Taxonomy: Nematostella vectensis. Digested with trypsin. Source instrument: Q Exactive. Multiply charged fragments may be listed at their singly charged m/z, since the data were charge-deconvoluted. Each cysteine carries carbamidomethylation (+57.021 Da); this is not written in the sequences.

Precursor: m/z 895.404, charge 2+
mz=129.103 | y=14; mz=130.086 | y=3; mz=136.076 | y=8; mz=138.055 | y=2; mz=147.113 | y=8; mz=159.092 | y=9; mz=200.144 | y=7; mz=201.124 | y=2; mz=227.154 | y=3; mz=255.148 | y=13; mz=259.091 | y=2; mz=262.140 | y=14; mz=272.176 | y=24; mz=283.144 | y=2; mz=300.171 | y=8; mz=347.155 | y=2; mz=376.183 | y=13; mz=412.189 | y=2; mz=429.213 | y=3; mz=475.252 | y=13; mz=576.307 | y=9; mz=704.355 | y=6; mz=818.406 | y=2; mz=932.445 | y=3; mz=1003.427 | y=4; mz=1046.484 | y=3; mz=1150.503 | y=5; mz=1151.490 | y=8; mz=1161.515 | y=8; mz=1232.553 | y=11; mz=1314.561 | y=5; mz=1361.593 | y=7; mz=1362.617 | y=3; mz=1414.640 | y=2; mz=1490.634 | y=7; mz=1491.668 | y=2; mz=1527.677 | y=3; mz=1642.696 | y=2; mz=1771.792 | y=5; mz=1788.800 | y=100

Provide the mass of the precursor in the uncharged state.
M = (m/z − 1.00728) × 2 = 1788.793 Da.

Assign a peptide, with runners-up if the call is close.
WLEEADNNNGATGGVDK (confidence 0.99)

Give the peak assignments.
147.113 [y1]; 262.140 [y2]; 475.252 [y5]; 704.355 [y8]; 818.406 [y9]; 932.445 [y10]; 1046.484 [y11]; 1161.515 [y12]; 1232.553 [y13]; 1361.593 [y14]; 1490.634 [y15]; 300.171 [b2]; 429.213 [b3]; 129.103 [y1-H2O]; 130.086 [y1-NH3]; 272.176 [a2]; 159.092 [immonium W]

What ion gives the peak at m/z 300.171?
Identity of m/z 300.171: b2 - the first 2 residues (WL), charge 1+.

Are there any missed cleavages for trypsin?
Count: 0.

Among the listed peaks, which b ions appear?
b2 and b3.

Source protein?
POU domain protein (NEMVEDRAFT_v1g129257, A7SRV9), residues 103 to 119.